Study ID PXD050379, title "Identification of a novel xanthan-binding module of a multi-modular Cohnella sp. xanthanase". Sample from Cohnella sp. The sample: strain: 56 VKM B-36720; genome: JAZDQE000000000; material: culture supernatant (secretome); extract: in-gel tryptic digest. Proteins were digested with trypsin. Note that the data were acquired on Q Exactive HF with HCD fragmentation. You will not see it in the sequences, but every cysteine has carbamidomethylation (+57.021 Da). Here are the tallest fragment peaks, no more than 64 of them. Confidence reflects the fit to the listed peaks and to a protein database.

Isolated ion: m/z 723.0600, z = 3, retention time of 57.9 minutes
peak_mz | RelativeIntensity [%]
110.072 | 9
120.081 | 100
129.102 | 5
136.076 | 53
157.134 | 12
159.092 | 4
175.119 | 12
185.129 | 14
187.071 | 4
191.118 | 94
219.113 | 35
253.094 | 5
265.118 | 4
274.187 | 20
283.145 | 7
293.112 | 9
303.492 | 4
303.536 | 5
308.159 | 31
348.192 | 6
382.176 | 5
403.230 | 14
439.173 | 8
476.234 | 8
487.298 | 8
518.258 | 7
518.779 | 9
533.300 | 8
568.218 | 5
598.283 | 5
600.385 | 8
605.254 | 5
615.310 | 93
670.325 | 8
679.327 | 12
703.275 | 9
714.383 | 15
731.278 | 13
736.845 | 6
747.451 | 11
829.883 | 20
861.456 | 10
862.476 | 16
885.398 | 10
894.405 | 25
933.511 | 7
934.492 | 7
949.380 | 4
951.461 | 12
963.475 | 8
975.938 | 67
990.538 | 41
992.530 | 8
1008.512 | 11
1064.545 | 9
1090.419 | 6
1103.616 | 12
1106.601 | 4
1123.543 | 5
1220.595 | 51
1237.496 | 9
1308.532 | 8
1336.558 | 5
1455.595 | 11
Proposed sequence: IAYVNKM(+15.99)DIIGADFLNVVR
Match confidence: confident
Mods: oxidation on M7; Chemical formula: C98H159N25O28S; Calculated mass: 2166.1507 Da; Mass error: +3.4 ppm; Intensity explained: 33%; Cleavages seen: 12 of 18; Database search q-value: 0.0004; Precursor neutral mass: 2166.158 Da; Stretches of unproven order: I1-A2, V4-D8, N16-V17
Ions assigned: 175.12 y1+; 274.19 y2+; 487.30 y4+; 600.39 y5+; 747.45 y6+; 862.48 y7+; 933.51 y8+; 990.54 y9+; 1103.62 y10+; 185.13 b2+; 348.19 b3+; 951.46 b8+; 476.23 b8++; 1064.55 b9+; 157.13 a2+; 120.08 imm F; 136.08 imm Y